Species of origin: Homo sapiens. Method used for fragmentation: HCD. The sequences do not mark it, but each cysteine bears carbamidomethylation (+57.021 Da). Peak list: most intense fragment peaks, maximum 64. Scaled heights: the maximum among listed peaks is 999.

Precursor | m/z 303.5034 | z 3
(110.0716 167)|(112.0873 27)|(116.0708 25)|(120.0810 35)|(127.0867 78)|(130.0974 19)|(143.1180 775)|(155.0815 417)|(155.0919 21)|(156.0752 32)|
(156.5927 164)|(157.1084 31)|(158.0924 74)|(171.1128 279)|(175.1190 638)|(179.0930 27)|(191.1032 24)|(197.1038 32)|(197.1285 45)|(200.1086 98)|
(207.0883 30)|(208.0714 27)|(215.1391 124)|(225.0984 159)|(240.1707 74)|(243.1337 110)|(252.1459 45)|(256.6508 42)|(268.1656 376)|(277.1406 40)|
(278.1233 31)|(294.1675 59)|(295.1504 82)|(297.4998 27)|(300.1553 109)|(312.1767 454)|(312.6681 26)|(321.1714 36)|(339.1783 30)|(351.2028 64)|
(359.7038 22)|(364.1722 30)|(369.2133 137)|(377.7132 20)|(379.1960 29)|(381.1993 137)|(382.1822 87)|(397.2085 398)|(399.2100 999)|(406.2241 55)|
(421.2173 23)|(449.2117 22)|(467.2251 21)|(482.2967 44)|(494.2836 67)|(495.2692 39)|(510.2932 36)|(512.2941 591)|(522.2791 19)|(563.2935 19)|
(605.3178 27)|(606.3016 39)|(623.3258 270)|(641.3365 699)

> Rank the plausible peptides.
{"PGLELSHR": "99%"}

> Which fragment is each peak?
  175.1190 y1
  312.1767 y2
  156.5927 y2^2
  399.2100 y3
  200.1086 y3^2
  512.2941 y4
  256.6508 y4^2
  641.3365 y5
  321.1714 y5^2
  377.7132 y6^2
  252.1459 y6^3
  406.2241 y7^2
  155.0815 b2
  268.1656 b3
  397.2085 b4
  510.2932 b5
  157.1084 y1-18
  158.0924 y1-17
  294.1675 y2-18
  295.1504 y2-17
  381.1993 y3-18
  382.1822 y3-17
  191.1032 y3-18^2
  494.2836 y4-18
  495.2692 y4-17
  623.3258 y5-18
  379.1960 b4-18
  127.0867 a2
  240.1707 a3
  369.2133 a4
  482.2967 a5
  297.4998 precursor-18^3
  143.1180 internal GL-28
  171.1128 internal GL
  197.1038 internal SH-28
  207.0883 internal SH-18
  215.1391 internal LE-28
  225.0984 internal SH
  243.1337 internal LE
  300.1553 internal GLE
  467.2251 internal ELSH
  110.0716 imm. H
  112.0873 imm. R-17